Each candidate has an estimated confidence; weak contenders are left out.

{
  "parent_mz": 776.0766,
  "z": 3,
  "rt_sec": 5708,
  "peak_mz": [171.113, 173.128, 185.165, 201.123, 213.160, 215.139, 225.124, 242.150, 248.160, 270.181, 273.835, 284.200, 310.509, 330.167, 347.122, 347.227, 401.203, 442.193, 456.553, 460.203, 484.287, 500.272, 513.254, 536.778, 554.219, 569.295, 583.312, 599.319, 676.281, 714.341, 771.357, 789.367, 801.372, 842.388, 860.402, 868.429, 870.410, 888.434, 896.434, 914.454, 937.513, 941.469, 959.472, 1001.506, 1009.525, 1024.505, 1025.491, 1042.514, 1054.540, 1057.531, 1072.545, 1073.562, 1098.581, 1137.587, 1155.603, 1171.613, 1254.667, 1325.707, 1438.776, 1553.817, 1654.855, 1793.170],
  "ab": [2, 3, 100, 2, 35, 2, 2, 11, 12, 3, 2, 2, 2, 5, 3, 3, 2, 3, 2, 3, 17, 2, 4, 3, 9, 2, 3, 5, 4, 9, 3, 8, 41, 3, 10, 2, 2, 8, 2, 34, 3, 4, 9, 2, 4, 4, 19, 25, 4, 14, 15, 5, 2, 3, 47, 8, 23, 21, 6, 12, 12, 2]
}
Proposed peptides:
- LVGSDSLTDLAVLQISDDHVTK, confident
PTMs: none
Chemical formula: C100H168N26O37
Mass error: +0.7 ppm
Intensity explained: 85%
Bonds covered: 16 of 21
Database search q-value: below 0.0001
Organism: Bacillus subtilis
Neutral mass: 2325.208 Da
Ions assigned: int(AV) (171.113); int(SL-CO) (173.128); a2 (185.165); int(SL) (201.123); b2 (213.160); int(LT) (215.139); int(LQ) (242.150); y2 (248.160); b3 (270.181); int(LTD) (330.167); int(GSDS) (347.122); y3 (347.227); int(TDLA) (401.203); y4 (484.287); y9-NH3++ (513.254); y10-H2O++ (569.295); y5 (599.319); y6 (714.341); y7 (801.372); b9-H2O (870.410); b9 (888.434); y8-H2O (896.434); y8 (914.454); b10 (1001.506); y9-H2O (1024.505); y9-NH3 (1025.491); y9 (1042.514); b11-H2O (1054.540); y20++ (1057.531); b11 (1072.545); y10-H2O (1137.587); y10 (1155.603); b12 (1171.613); y11 (1254.667); y12 (1325.707); y13 (1438.776); y14 (1553.817); y15 (1654.855)

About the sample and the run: The study's record names Escherichia coli and Bacillus subtilis subsp. subtilis 6051-HGW. Recorded for this sample: strain: ATCC 6051; material: cells; medium: Bacillus minimal medium with glucose; treatment: glucose-2-13C labeling; dose: 0% 13C2 glucose (natural abundance). Proteins were digested with trypsin. Acquisition details: instrument Q Exactive Plus, fragmentation HCD.